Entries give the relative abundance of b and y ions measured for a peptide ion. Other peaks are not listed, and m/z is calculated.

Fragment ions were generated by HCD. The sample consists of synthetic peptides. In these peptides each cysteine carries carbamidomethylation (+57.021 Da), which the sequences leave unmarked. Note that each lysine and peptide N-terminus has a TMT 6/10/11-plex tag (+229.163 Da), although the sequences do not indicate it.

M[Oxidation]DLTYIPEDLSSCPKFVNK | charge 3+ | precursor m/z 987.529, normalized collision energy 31
990.04 [100] <y13^2>
982.51 [78] <b6>
819.48 [56] <y10^2>
595.89 [50] <y6^2>
1190.77 [28] <y6>
492.23 [22] <b2>
869.43 [22] <b5>
376.28 [17] <y1>
490.32 [17] <y2>
675.90 [17] <y7^2>
719.42 [17] <y8^2>
736.46 [17] <y4>
762.93 [17] <y9^2>
1046.58 [17] <y14^2>
1128.11 [17] <y15^2>
589.39 [11] <y3>
605.32 [11] <b3>
706.36 [11] <b4>
876.99 [11] <y11^2>
1178.63 [11] <y16^2>
1235.18 [11] <y17^2>
1323.63 [11] <b9>
377.21 [6] <b1>
1437.83 [6] <y8>
1524.86 [6] <y9>

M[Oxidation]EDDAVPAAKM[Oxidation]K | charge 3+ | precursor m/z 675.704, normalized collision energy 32
560.35 [100] <y6^2>
645.40 [52] <y8^2>
906.41 [42] <b6>
702.92 [34] <y9^2>
736.30 [29] <b4>
807.34 [27] <b5>
1119.70 [21] <y6>
824.95 [17] <y11^2>
376.28 [15] <y1>
751.90 [14] <b10^2>
760.43 [10] <y10^2>
377.21 [9] <b1>
440.79 [8] <y3^2>
523.31 [8] <y2>
476.31 [7] <y4^2>
609.89 [7] <y7^2>
506.25 [5] <b2>
880.57 [5] <y3>
951.61 [5] <y4>
1022.64 [4] <y5>
1074.50 [3] <b8>

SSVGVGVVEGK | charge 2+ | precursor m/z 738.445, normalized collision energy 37
433.30 [100] <y2>
560.32 [86] <b4>
817.50 [82] <y6>
404.23 [75] <b2>
716.41 [67] <b6>
562.34 [63] <y3>
661.41 [61] <y4>
815.48 [60] <b7>
659.39 [58] <b5>
973.59 [57] <y8>
503.30 [55] <b3>
317.20 [43] <b1>
914.55 [31] <b8>
1043.59 [30] <b9>
376.28 [21] <y1>
760.48 [17] <y5>
1159.69 [17] <y10>
916.57 [16] <y7>
1072.66 [14] <y9>
1100.61 [6] <b10>

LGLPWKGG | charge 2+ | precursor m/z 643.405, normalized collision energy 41
773.45 [100] <y5>
400.28 [83] <b2>
513.36 [67] <b3>
490.32 [34] <y3>
343.25 [27] <b1>
676.40 [18] <y4>
943.56 [17] <y7>
796.49 [7] <b5>
886.53 [6] <y6>
577.38 [5] <b6^2>
610.41 [4] <b4>
387.23 [2] <y5^2>

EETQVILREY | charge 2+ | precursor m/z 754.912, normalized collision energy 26
599.85 [100] <b8^2>
664.37 [94] <b9^2>
929.51 [84] <b6>
816.43 [76] <b5>
1021.57 [59] <y8>
1150.61 [51] <y9>
488.26 [39] <b2>
1042.60 [39] <b7>
717.36 [34] <b4>
359.21 [33] <b1>
920.52 [20] <y7>
693.39 [17] <y5>
792.46 [17] <y6>
580.31 [14] <y4>
467.22 [12] <y3>
589.30 [11] <b3>

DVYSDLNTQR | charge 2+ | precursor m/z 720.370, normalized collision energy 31
809.39 [100] <b5>
631.35 [83] <y5>
1095.54 [35] <y9>
345.20 [31] <b1>
996.47 [26] <y8>
922.47 [22] <b6>
175.12 [21] <y1>
444.27 [20] <b2>
1036.51 [20] <b7>
607.33 [16] <b3>
833.41 [14] <y7>
1265.62 [11] <b9>
694.36 [10] <b4>
1137.56 [8] <b8>
746.38 [5] <y6>
303.18 [4] <y2>
404.23 [4] <y3>
518.27 [3] <y4>

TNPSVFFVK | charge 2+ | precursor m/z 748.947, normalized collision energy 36
445.26 [100] <b2>
376.28 [96] <y1>
331.22 [63] <b1>
769.48 [61] <y4>
1052.63 [52] <y7>
622.41 [49] <y3>
475.34 [48] <y2>
728.41 [45] <b5>
629.35 [36] <b4>
875.48 [35] <b6>
1022.55 [26] <b7>
1121.62 [16] <b8>
868.55 [15] <y5>
1166.68 [14] <y8>
955.58 [11] <y6>
542.31 [7] <b3>
526.82 [1] <y7^2>

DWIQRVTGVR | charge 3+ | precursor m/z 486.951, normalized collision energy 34
557.83 [100] <y9^2>
593.33 [53] <b8^2>
175.12 [52] <y1>
642.87 [49] <b9^2>
345.20 [44] <b1>
432.26 [32] <y4>
531.28 [32] <b2>
644.36 [31] <b3>
464.76 [26] <b5^2>
531.32 [17] <y5>
331.21 [10] <y3>
564.82 [7] <b7^2>
772.42 [6] <b4>
344.22 [5] <y6^2>
514.30 [5] <b6^2>
408.25 [4] <y7^2>
274.19 [2] <y2>
216.63 [1] <y4^2>
266.17 [1] <y5^2>